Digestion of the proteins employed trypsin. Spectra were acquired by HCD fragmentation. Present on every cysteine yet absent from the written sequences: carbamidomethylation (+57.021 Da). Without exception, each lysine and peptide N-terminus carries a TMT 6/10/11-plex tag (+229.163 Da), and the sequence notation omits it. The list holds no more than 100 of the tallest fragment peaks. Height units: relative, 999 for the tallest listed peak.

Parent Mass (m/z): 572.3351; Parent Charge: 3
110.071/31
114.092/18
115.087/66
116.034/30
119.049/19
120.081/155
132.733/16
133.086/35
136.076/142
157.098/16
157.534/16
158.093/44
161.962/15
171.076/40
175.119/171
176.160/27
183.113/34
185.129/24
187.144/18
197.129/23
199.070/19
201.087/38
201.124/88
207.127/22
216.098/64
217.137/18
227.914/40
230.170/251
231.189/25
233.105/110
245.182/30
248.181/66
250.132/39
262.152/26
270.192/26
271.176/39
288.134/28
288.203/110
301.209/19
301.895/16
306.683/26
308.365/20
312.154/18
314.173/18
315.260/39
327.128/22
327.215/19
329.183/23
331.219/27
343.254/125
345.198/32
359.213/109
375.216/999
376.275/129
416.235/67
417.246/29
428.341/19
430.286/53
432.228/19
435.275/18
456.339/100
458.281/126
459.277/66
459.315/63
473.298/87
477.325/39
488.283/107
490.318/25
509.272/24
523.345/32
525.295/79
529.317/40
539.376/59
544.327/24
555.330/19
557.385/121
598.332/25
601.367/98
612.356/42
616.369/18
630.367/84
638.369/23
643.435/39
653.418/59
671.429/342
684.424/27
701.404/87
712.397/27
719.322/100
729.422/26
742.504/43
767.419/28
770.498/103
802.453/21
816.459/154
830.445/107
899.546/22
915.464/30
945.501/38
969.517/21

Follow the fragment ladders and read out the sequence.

The precursor, m/z 572.3351 with charge state 3+, has neutral mass 1713.983 Da.

Stepping through the y ions from the C-terminus, beginning from water plus a proton (19.018):
y1 175.119: +156.101 = R
y2 288.203: +113.084 = L/I
y3 417.246: +129.043 = E
y4 488.283: +71.037 = A
y5 601.367: +113.084 = L/I
y6 729.422: +128.055 = Q
y7 816.459: +87.037 = S
y8 945.501: +129.042 = E
Last y ion to MH+: 769.49 = a stretch of undetermined residues

In the b series, reading runs from the N-terminus and begins at a proton (1.007):
b1 343.254: +342.247 = L/I with the terminal +229.16
b2 456.339: +113.085 = L/I
b3 557.385: +101.046 = T
b4 671.429: +114.044 = N
b5 770.498: +99.069 = V
b6 899.546: +129.048 = E

The spectrum is assigned to LITNVESQLAEIR, calculated mass 1713.983 Da. The steps do not tell L from I, so the letters chosen there are not shown by the ladders.

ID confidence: 99%
Assignments: y1-NH3 at 158.093 | y1 at 175.119 | tag ion at 230.170 | y2-H2O at 270.192 | y2-NH3 at 271.176 | y2 at 288.203 | int. LAE at 314.173 | a1 at 315.260 | int. ITN at 329.183 | b1 at 343.254 | y3 at 417.246 | a2 at 428.341 | b2 at 456.339 | y4 at 488.283 | b3-H2O at 539.376 | b3 at 557.385 | y5 at 601.367 | a4 at 643.435 | b4-H2O at 653.418 | b4 at 671.429 | y6-NH3 at 712.397 | y6 at 729.422 | a5 at 742.504 | b5 at 770.498 | y7 at 816.459 | b6 at 899.546 | y8 at 945.501